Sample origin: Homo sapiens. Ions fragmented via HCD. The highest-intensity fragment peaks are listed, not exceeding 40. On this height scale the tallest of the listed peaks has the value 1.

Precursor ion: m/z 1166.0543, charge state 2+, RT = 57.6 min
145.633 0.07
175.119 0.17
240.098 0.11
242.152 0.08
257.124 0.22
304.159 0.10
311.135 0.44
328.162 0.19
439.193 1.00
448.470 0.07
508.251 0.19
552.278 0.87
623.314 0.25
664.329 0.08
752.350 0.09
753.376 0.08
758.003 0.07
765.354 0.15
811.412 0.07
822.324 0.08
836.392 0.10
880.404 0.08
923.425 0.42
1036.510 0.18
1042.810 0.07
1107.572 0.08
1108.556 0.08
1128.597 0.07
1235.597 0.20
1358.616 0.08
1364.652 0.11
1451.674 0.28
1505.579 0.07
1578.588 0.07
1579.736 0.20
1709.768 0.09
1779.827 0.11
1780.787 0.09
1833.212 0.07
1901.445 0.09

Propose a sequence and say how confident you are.
[Gln->pyro-Glu]-QAQQLAEGASEQALSAQEGFER, 0.99

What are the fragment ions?
- y1, 175.119
- int(QL), 242.152
- int(QQ), 257.124
- y2, 304.159
- b3, 311.135
- int(AQQ), 328.162
- b4, 439.193
- y4, 508.251
- b5, 552.278
- b6, 623.314
- b7, 752.350
- y6, 765.354
- y7, 836.392
- b9, 880.404
- y8, 923.425
- y9, 1036.510
- y11, 1235.597
- y12, 1364.652
- y13, 1451.674
- y15, 1579.736
- y17, 1779.827

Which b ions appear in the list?
b3, b4, b5, b6, b7 and b9.

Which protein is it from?
Laminin subunit beta-3 (LAMB3, Q13751), residues 1059 to 1080.